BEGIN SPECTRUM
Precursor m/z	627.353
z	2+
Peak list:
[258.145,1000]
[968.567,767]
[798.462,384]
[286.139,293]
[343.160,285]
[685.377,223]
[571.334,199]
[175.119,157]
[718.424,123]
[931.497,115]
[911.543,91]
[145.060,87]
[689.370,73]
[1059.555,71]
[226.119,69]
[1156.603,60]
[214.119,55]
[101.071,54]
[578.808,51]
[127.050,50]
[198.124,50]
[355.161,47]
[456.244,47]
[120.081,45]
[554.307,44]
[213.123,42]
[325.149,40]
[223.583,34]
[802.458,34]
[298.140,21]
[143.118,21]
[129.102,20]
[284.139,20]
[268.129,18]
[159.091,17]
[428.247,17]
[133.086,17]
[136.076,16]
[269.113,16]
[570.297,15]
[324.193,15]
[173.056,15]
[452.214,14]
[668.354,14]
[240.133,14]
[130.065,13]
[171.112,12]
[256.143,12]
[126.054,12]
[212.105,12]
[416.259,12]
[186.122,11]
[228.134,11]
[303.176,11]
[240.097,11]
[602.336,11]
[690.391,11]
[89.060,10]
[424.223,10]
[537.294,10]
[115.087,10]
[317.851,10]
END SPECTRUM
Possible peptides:
  (+57.02)-DLGILNPWLR: leaning
  D(+57.02)LGILNPWLR: doubtful
The site of the modification is ambiguous.
Observed mass: 1252.691 Da
Assigned peaks under the best match:
143.12 int LG-CO
145.06 a1
159.09 imm(W)
171.11 int LG
173.06 b1
175.12 y1
212.11 int NP
228.13 int LN
256.14 int PW-CO
258.15 a2
268.13 b2-H2O
284.14 int PW
286.14 b2
325.15 b3-H2O
343.16 b3
428.25 a4
456.24 b4
554.31 y4-NH3
571.33 y4
668.35 y5-NH3
685.38 y5
798.46 y6
911.54 y7
968.57 y8

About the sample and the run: Sample origin: Verticillium dahliae JR2. Sample conditions: strain: JR2; material: mycelium; medium: simulated xylem medium; time: 2 days; extract: GFP pull-down eluate. Digested with trypsin. Run on Q Exactive HF. Multiply charged fragments may be listed at their singly charged m/z, since the data were charge-deconvoluted.